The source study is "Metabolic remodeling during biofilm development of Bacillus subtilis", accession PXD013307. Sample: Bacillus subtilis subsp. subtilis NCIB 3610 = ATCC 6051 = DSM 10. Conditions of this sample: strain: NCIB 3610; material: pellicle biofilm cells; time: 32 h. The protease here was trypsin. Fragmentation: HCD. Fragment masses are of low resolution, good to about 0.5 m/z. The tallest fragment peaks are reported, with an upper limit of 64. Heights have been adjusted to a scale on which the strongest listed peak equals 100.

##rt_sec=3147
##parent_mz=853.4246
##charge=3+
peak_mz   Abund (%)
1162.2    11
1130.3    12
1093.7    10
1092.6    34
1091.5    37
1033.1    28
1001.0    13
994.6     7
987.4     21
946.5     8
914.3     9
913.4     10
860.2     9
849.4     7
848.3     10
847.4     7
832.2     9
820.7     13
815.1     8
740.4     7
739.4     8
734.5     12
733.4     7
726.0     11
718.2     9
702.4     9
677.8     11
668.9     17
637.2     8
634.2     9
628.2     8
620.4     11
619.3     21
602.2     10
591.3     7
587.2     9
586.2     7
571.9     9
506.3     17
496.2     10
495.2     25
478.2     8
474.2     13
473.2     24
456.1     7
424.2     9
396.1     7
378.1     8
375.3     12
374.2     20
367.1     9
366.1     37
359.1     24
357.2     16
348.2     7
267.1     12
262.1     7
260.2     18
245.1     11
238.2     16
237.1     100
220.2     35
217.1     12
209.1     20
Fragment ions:
- 260.2: y2 +LK
- 374.2: y3 +N
- 473.2: y4 +V
- 586.2: y5 +I
- 733.4: y6 +F
- 424.2: y7(2+) +N
- 994.6: y8 +F
- 1091.5: y9 +P
- 366.1: b3 +VHE
- 495.2: b4 +E
- 739.4: b6 +PM(+15.99)
- 1130.3: b9 +NYN
- 634.2: b10(2+) +H
- 677.8: b11(2+) +S
- 734.5: b12(2+) +L
- 913.4: b15(2+) +PFN
- 987.4: b16(2+) +F
- 637.2: y11-18(2+)
- 348.2: b3-18
- 668.9: b11-18(2+)
- 209.1: a2
- 237.1: b2 or y4(2+)
- 367.1: b3+i
- 496.2: b4+i
Peptide call: VHEEPM(+15.99)NYNHSLPFNFIVNLK
ID confidence: almost certain
Other possibilities: none found
Monoisotopic mass: 2557.2424 Da
Precursor mass error: +3.7 ppm
Intensity explained: 48%
Cleavages seen: 14 of 20
Protein match: SPbeta prophage-derived glycosyltransferase SunS (sunS, O31986)
Location: 196-216
Species: Bacillus subtilis
Order not fixed by the main ion series: V1-E3, P5-M6, N7-N9, L20-K21